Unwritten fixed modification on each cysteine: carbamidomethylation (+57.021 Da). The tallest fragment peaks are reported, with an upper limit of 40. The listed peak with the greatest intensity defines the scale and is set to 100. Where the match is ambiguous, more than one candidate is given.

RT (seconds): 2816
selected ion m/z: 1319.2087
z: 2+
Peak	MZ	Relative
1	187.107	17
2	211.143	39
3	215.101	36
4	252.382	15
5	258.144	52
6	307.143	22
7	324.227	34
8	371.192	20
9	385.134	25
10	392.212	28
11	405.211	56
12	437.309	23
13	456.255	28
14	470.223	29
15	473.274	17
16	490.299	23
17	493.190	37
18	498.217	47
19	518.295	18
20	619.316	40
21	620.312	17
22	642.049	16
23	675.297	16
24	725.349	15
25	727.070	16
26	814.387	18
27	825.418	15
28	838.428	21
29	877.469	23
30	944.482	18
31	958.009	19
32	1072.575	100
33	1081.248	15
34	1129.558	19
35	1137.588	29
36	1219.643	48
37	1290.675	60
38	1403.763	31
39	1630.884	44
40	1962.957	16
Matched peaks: 456.255 -> y4, 619.316 -> y5 +Y, 1072.575 -> y10, 1219.643 -> y11 +F, 1290.675 -> y12 +A, 1403.763 -> y13 +I, 1630.884 -> y16 +GGL, 258.144 -> b3 +SGL, 405.211 -> b4 +F, 518.295 -> b5 +I, 958.009 -> y19-17^2+, 490.299 -> a5, 187.107 -> internal SV, 211.143 -> internal PL
Top hit: SGLFISTTSIGGLIAFPLGSVYHATK, 90%
Chemical formula: C123H193N29O35 | Monoisotopic mass: 2636.4214 Da | Error: -7.0 ppm | Share of listed intensity explained: 49% | Backbone bonds with an ion: 10 of 25 | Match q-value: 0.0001 | Measured neutral mass: 2636.403 Da

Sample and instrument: The sample under study is from Flavobacterium johnsoniae UW101. Conditions of this sample: strain: UW101; material: soluble fraction; extract: SDS-PAGE gel bands, trypsin digest. Digestion: trypsin. Note that the instrument was Orbitrap Fusion Lumos.